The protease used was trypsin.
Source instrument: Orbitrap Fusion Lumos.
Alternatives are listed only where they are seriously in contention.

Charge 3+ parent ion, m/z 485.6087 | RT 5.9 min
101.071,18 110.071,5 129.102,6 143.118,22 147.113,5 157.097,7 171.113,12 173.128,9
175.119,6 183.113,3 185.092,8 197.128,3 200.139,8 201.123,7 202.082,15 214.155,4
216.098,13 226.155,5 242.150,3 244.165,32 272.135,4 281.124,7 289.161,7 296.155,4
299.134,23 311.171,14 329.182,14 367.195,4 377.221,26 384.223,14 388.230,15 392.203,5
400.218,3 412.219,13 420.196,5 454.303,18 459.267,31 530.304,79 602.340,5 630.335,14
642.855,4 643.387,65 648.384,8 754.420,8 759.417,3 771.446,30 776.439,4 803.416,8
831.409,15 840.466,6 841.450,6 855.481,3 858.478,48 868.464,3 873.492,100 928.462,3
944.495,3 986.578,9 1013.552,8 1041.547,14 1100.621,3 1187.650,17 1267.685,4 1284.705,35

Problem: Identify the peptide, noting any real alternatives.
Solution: VAPSNLPQGHPLPK
Confidence in the match: 99%

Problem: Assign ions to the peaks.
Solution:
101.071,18[immonium Q] 110.071,5[immonium H] 129.102,6[y1-H2O] 143.118,22[a2] 147.113,5[y1] 157.097,7[?] 171.113,12[b2] 173.128,9[?]
175.119,6[?] 183.113,3[?] 185.092,8[?] 197.128,3[?] 200.139,8[?] 201.123,7[?] 202.082,15[?] 214.155,4[?]
216.098,13[?] 226.155,5[y2-H2O] 242.150,3[?] 244.165,32[y2] 272.135,4[?] 281.124,7[internal PSN-H2O] 289.161,7[?] 296.155,4[?]
299.134,23[internal PSN] 311.171,14[?] 329.182,14[?] 367.195,4[?] 377.221,26[?] 384.223,14[?] 388.230,15[?] 392.203,5[?]
400.218,3[?] 412.219,13[internal PSNL] 420.196,5[internal PQGH] 454.303,18[y4] 459.267,31[?] 530.304,79[?] 602.340,5[?] 630.335,14[internal PQGHPL]
642.855,4[y12++] 643.387,65[?] 648.384,8[y6] 754.420,8[?] 759.417,3[y7-NH3] 771.446,30[?] 776.439,4[y7] 803.416,8[?]
831.409,15[?] 840.466,6[?] 841.450,6[?] 855.481,3[?] 858.478,48[?] 868.464,3[?] 873.492,100[y8] 928.462,3[?]
944.495,3[?] 986.578,9[y9] 1013.552,8[?] 1041.547,14[?] 1100.621,3[y10] 1187.650,17[y11] 1267.685,4[y12-NH3] 1284.705,35[y12]

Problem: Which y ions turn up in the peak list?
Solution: y1, y2, y4, y6, y7, y8, y9, y10, y11 and y12.

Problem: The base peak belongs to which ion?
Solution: m/z 873.492: y8, the last 8 residues (PQGHPLPK), charge 1+.

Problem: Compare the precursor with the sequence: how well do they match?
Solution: +0.1 ppm, based on a calculated m/z of 485.6087.